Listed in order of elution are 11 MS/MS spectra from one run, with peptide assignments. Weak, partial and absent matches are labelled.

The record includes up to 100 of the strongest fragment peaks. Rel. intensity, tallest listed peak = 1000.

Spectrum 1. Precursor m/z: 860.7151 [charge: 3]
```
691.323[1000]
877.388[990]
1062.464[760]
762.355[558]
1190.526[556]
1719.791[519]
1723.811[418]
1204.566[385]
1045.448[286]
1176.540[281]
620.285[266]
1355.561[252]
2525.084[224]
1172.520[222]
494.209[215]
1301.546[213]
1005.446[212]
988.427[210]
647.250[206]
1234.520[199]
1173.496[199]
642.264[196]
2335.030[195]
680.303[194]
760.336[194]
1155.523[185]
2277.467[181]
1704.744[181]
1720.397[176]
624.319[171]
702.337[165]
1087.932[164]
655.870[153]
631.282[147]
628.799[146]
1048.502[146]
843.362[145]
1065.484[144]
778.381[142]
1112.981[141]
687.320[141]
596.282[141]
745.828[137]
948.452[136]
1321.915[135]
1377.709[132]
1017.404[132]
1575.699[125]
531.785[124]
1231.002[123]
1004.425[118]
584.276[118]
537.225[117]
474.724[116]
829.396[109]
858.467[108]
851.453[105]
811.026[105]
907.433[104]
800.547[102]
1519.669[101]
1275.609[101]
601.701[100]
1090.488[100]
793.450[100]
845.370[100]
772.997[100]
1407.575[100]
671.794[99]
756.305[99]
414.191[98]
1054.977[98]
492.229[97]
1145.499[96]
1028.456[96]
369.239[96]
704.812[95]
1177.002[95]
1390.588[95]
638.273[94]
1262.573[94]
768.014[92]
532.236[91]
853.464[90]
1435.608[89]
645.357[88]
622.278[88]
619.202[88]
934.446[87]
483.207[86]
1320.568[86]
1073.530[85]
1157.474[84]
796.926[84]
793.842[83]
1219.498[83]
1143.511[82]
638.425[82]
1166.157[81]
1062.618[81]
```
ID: LDQGNLHTS(+79.97)VSSAQGQDAAQSEEK (0.50) or LDQGNLHT(+79.97)SVSSAQGQDAAQSEEK (0.45)
These differ only in where the modification sits.
What each peak is under the best match: 414.191 -> b4; 474.724 -> b9-H3PO4++; 492.229 -> y4; 620.285 -> y5; 622.278 -> y12-H2O++; 631.282 -> y12++; 691.323 -> y6; 762.355 -> y7; 778.381 -> b7; 843.362 -> b16-H2O++; 877.388 -> y8; 948.452 -> b9-H3PO4; 988.427 -> y9-NH3; 1005.446 -> y9; 1045.448 -> y10-NH3; 1062.464 -> y10; 1145.499 -> b10; 1172.520 -> y11-H2O; 1173.496 -> y11-NH3; 1190.526 -> y11; 1301.546 -> b12-H2O; 1390.588 -> b13; 1435.608 -> y14; 1704.744 -> y17-H3PO4

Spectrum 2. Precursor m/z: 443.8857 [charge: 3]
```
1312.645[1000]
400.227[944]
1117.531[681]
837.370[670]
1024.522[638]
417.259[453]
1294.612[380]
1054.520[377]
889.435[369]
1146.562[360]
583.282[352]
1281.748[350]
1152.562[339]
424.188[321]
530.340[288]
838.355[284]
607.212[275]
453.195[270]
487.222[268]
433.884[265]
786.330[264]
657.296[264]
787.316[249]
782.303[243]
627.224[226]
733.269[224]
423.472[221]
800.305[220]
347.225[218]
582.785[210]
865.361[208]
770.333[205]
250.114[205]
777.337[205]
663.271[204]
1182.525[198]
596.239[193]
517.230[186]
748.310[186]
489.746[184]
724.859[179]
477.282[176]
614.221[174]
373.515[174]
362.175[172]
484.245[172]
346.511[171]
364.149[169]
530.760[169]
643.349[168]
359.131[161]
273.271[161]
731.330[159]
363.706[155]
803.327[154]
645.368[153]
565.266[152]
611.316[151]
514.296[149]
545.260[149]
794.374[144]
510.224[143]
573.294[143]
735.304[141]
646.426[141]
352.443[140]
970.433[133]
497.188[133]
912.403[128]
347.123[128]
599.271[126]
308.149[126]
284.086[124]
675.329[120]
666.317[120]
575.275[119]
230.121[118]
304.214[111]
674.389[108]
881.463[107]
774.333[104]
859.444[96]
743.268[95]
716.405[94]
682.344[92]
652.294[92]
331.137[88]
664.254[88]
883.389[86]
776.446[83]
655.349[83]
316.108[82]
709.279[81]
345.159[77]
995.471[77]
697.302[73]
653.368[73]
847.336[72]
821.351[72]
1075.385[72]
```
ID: none found

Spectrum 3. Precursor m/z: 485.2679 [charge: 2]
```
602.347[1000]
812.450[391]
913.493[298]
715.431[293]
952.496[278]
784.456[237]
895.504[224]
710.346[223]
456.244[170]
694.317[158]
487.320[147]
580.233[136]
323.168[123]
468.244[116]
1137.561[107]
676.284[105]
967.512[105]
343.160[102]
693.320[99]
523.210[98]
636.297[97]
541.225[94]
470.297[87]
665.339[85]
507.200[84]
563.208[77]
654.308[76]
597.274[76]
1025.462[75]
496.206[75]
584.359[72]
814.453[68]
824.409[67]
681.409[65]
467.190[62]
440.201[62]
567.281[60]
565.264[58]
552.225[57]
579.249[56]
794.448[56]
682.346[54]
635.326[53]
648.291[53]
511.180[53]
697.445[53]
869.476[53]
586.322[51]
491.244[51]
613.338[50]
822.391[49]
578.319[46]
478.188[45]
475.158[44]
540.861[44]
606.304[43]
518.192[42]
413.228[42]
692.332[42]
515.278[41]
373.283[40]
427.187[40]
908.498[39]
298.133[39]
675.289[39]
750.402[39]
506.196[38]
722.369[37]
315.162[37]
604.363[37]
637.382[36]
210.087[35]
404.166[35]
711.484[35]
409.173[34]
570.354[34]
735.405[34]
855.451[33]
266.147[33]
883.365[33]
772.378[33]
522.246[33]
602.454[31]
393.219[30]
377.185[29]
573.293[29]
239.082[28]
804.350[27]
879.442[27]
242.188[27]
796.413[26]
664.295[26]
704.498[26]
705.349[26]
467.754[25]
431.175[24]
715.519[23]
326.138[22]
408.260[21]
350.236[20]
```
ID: GQS(-18.01)LDNLIK (0.90)
What each peak is: 242.188 -> y2-H2O; 343.160 -> internal-LDN; 373.283 -> y3; 456.244 -> internal-LDNL; 470.297 -> y4-NH3; 487.320 -> y4; 579.249 -> b6-H2O; 580.233 -> b6-NH3; 597.274 -> b6; 602.347 -> y5; 692.332 -> b7-H2O; 693.320 -> b7-NH3; 710.346 -> b7; 715.431 -> y6; 784.456 -> y7; 895.504 -> y8-NH3

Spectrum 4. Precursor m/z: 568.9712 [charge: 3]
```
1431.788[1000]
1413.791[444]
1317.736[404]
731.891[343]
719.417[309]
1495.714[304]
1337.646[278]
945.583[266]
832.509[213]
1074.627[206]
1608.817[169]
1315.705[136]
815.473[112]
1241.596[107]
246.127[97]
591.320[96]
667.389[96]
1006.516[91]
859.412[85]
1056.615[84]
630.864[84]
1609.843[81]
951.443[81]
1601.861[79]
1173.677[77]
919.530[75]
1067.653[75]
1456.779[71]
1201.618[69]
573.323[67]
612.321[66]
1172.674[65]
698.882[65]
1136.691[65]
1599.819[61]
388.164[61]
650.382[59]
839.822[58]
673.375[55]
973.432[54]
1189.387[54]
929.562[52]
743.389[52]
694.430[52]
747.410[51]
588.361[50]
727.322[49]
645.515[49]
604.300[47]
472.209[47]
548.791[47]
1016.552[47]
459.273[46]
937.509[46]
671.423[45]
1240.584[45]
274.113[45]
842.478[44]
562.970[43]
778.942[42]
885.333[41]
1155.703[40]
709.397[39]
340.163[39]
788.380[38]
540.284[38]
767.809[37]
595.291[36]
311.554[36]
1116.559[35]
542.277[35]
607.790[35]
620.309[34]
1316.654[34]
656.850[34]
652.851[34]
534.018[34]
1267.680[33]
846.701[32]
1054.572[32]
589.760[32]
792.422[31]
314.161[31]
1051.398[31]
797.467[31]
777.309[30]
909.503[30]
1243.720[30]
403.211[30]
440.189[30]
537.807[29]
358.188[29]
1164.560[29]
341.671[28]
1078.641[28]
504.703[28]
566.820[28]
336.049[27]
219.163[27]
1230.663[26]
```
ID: SWNGSVEILKNW(+15.99)KK (0.65) or something unlisted (0.35)
What each peak is: 246.127 -> a2; 274.113 -> b2; 388.164 -> b3; 537.807 -> y8++; 548.791 -> b10-H2O++; 562.970 -> prec-H2O+++; 591.320 -> y4; 630.864 -> y10++; 650.382 -> y11-H2O++; 719.417 -> y5; 815.473 -> y6-NH3; 832.509 -> y6; 945.583 -> y7; 1056.615 -> y8-H2O; 1074.627 -> y8; 1155.703 -> y9-H2O; 1173.677 -> y9; 1243.720 -> y10-NH3; 1317.736 -> y11; 1413.791 -> y12-H2O; 1431.788 -> y12

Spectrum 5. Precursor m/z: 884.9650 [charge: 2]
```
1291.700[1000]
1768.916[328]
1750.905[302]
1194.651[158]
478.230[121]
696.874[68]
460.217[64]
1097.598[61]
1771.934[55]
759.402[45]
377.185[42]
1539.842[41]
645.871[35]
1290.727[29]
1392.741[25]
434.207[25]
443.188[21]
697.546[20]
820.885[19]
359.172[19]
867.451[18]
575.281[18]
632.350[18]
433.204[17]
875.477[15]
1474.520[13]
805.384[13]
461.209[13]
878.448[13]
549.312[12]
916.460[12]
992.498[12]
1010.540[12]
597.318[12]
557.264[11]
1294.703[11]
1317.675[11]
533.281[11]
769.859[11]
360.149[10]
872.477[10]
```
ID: QTFTPPPQLQ(+0.98)QQQVK (0.25) or QTFTPPPQLQQQ(+0.98)QVK (0.25) or QTFTPPPQLQQ(+0.98)QQVK (0.25) or QTFTPPPQLQQQQ(+0.98)VK (0.20)
These differ only in where the modification sits.
What each peak is under the best match: 359.172 -> b3-H2O; 360.149 -> b3-NH3; 377.185 -> b3; 460.217 -> b4-H2O; 461.209 -> b4-NH3; 478.230 -> b4; 549.312 -> y9++; 557.264 -> b5-H2O; 575.281 -> b5; 696.874 -> y12++; 759.402 -> y6; 872.477 -> y7; 1010.540 -> b9; 1097.598 -> y9; 1194.651 -> y10; 1291.700 -> y11; 1392.741 -> y12; 1539.842 -> y13

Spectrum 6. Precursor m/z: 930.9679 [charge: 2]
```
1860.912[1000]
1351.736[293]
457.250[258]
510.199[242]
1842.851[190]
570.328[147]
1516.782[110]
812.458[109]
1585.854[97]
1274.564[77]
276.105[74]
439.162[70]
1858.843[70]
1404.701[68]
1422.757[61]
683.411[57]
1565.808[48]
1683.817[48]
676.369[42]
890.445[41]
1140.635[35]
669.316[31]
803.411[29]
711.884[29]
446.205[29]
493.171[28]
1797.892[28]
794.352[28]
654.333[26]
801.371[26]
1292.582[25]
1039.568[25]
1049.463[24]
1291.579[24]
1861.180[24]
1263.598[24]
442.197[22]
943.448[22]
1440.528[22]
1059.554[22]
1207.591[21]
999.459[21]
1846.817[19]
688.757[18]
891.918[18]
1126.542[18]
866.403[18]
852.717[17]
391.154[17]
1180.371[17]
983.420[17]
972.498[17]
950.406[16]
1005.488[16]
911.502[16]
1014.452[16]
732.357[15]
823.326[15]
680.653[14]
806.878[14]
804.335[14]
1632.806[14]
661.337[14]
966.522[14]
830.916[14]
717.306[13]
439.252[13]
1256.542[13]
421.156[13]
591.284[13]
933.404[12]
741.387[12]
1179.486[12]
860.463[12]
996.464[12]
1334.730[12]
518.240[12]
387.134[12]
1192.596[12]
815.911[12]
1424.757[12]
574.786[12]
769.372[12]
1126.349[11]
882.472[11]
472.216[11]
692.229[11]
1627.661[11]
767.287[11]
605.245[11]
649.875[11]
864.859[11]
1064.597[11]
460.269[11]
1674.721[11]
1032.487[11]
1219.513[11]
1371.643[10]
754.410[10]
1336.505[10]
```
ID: not identified

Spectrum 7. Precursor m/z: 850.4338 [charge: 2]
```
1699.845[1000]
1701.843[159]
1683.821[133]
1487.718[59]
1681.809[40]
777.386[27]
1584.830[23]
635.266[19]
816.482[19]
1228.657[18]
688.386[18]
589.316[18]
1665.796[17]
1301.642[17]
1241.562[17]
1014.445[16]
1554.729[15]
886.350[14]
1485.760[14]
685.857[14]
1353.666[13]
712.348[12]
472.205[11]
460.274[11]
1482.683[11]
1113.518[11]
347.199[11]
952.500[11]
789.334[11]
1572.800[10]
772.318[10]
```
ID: unknown

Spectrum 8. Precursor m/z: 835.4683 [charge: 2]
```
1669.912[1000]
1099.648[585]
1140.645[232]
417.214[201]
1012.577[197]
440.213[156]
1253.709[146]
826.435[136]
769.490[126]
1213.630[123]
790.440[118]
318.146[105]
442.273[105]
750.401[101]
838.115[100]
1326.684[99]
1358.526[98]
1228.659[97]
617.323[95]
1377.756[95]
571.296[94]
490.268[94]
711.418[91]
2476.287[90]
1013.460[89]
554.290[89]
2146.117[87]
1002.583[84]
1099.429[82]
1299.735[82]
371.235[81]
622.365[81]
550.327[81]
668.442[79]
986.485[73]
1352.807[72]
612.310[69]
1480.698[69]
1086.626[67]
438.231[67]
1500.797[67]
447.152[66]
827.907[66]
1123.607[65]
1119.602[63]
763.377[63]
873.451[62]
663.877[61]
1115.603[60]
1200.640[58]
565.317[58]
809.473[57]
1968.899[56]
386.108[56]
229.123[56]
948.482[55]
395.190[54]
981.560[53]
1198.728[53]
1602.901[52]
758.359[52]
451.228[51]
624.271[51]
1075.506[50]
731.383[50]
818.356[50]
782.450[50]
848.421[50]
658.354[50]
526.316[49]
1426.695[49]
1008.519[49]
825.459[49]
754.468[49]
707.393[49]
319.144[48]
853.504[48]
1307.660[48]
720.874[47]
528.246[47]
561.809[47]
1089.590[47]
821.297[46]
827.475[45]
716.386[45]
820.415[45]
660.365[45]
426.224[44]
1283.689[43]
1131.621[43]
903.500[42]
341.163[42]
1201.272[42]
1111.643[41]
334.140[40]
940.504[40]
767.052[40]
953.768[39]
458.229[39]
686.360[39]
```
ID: VW(+31.99)VLQDQTLIAVPR (0.90)
What each peak is: 318.146 -> b2; 371.235 -> y3; 417.214 -> b3; 442.273 -> y4; 561.809 -> y10-H2O++; 658.354 -> b5; 668.442 -> y6; 769.490 -> y7; 1012.577 -> y9; 1123.607 -> y10-NH3; 1140.645 -> y10; 1228.659 -> b10; 1253.709 -> y11; 1352.807 -> y12

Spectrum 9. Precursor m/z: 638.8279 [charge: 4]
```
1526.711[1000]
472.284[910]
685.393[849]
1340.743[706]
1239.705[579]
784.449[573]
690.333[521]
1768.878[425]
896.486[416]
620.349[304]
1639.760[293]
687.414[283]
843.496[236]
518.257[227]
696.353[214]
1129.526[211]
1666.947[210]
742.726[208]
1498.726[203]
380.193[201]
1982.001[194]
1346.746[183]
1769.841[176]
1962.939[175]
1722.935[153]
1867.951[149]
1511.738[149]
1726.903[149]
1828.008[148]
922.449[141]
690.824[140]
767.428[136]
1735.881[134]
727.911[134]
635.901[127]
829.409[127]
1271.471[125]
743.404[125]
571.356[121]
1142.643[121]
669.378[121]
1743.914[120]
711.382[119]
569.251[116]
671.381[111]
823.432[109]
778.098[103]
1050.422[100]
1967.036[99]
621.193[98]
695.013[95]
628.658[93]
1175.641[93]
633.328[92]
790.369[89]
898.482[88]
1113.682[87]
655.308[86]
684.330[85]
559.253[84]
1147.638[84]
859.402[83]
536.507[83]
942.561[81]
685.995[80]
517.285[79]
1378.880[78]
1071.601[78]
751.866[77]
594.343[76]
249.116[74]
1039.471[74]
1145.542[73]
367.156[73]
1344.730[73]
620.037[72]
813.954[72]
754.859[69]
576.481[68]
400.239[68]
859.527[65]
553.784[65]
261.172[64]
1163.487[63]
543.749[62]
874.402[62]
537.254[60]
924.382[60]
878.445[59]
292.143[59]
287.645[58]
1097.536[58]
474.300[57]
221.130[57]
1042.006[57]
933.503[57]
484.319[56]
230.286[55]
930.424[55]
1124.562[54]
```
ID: LHEW(+15.99)TKPENLDFIEVNVSLPR (0.30) or LHEWTKP(+15.99)ENLDFIEVNVSLPR (0.05) or something unlisted (0.65)
These differ only in where the modification sits.
What each peak is under the best match: 380.193 -> b3; 472.284 -> y4; 571.356 -> y5; 685.393 -> y6; 690.333 -> b11++; 754.859 -> b12-H2O++; 767.428 -> y7-NH3; 896.486 -> y8-NH3; 1498.726 -> a12; 1526.711 -> b12; 1768.878 -> b14; 1867.951 -> b15; 1982.001 -> b16

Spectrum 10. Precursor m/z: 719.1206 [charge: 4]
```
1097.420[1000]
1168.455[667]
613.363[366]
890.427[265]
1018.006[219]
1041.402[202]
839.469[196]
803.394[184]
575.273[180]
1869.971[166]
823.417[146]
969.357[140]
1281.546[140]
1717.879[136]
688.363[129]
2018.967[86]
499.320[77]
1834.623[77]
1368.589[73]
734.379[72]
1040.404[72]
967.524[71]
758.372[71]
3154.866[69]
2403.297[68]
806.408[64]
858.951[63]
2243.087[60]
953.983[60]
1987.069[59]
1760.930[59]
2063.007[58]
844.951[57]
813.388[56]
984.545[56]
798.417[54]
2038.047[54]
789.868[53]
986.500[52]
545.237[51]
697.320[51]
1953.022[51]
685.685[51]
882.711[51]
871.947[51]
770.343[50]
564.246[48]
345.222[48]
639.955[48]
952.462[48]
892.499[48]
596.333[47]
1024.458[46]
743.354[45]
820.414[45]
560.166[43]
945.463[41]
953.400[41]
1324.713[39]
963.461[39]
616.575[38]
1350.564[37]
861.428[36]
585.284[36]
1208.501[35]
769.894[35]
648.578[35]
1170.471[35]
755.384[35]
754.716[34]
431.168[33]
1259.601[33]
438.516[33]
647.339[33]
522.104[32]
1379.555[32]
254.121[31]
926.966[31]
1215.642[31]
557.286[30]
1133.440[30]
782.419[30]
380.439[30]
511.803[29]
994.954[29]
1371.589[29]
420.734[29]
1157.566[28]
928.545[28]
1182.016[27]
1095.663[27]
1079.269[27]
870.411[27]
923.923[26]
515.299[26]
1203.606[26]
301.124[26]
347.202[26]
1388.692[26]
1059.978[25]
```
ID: KGISLNPEQW(+3.99)SQLKEQISDIDDAVR (0.90)
What each peak is: 345.222 -> y3; 347.202 -> b7-NH3++; 499.320 -> b5; 545.237 -> internal-PEQW(+3.99); 557.286 -> y10-H2O++; 575.273 -> y5; 596.333 -> b6-NH3; 613.363 -> b6; 688.363 -> y6; 734.379 -> b13-H2O++; 798.417 -> b14-H2O++; 803.394 -> y7; 806.408 -> y14-H2O++; 839.469 -> b8; 858.951 -> y15++; 871.947 -> b15++; 890.427 -> y8; 926.966 -> b16-H2O++; 945.463 -> y16-NH3++; 953.983 -> y16++; 967.524 -> b9; 1018.006 -> y17++; 1388.692 -> y12; 2243.087 -> y19-H2O

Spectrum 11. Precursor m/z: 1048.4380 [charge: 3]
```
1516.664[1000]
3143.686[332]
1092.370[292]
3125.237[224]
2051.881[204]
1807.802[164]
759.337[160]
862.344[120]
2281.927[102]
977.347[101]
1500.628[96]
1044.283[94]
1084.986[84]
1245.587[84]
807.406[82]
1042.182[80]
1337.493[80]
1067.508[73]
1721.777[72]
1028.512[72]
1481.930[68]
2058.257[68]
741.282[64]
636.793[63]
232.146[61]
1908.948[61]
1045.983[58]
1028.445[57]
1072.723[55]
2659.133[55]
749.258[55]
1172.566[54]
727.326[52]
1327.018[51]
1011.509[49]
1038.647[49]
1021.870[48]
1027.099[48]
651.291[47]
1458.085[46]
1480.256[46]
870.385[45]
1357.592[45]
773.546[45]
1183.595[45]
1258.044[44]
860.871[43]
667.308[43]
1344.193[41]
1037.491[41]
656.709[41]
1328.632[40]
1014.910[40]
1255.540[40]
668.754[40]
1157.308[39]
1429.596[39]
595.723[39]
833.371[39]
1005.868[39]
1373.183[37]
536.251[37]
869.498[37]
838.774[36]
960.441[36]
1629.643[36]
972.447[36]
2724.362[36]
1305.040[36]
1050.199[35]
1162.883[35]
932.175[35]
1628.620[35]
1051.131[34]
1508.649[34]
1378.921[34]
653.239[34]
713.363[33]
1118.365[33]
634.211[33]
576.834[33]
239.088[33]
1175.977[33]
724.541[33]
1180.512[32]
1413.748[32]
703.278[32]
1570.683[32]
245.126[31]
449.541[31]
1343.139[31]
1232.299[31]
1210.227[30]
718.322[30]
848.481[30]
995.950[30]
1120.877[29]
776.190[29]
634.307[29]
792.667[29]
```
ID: NGEEGM(+15.99)DIDDPFSGFPMGM(+31.99)GGFTNVNFGR (0.30) or NGEEGM(+15.99)DIDDPFSGFPM(+31.99)GMGGFTNVNFGR (0.05) or something unlisted (0.65)
These differ only in where the modification sits.
What each peak is under the best match: 536.251 -> internal-PFSGF; 634.211 -> b6; 807.406 -> y7; 860.871 -> y16++; 977.347 -> b9; 1011.509 -> y9; 1027.099 -> prec-CH4SO+++; 1092.370 -> b10; 1255.540 -> y23++; 1357.592 -> y25++; 1516.664 -> y14; 1807.802 -> y17; 2051.881 -> y19; 2281.927 -> y21

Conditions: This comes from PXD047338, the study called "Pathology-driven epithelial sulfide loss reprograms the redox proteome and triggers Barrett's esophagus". The origin of the sample is Homo sapiens. Sample conditions: material: esophageal biopsy. Enzyme: trypsin. Which instrument? timsTOF Pro 2.